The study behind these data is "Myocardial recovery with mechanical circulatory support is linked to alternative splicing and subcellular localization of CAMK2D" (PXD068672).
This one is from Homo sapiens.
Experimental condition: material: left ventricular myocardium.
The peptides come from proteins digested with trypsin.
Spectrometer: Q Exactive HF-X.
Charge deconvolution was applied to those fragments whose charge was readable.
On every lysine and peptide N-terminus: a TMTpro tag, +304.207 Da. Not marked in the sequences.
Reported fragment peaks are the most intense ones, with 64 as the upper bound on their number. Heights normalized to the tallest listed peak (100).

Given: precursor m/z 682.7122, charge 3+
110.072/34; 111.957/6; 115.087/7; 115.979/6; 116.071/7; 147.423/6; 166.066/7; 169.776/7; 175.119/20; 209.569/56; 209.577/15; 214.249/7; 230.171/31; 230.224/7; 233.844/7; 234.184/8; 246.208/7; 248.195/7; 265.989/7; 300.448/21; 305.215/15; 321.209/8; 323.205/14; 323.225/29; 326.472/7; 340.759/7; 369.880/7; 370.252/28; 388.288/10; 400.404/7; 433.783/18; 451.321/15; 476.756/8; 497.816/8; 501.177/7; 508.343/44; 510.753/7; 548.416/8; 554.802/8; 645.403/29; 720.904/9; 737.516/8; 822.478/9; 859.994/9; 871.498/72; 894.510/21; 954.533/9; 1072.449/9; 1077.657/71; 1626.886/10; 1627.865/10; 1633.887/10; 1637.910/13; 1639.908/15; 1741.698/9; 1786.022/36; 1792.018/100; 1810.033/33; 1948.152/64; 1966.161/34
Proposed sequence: KEQT(+79.97)PEHGK
Reliability: 99%
Protein's organism: Homo sapiens
Labelled peaks: 451.321 is y1; 508.343 is y2; 645.403 is y3; 323.205 is y3²⁺; 871.498 is y5; 737.516 is b1; 433.783 is b2²⁺; 497.816 is b3²⁺; 954.533 is y6-H3PO4; 1077.657 is b4-H3PO4; 720.904 is b7-H3PO4²⁺; 110.072 is imm H; 305.215 is cleaved tag